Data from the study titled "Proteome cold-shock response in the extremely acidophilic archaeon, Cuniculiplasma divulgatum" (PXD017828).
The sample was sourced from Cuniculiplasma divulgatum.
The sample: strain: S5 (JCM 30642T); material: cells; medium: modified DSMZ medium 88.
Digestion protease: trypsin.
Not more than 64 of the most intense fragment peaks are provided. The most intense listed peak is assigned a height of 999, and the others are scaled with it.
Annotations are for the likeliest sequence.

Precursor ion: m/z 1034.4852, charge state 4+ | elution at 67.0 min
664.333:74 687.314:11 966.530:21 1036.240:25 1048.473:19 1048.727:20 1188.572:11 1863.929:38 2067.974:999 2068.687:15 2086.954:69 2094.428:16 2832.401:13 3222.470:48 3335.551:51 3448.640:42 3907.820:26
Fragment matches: y29 (3222.470) | y30 (3335.551) | y31 (3448.640) | y35 (3907.820) | b6 (687.314) | p++ (2067.974)
Best hit: VQC[Carbamidomethyl]DALLINDDSQSLTFPHDEIYEPTATFSHEASVGK [about even]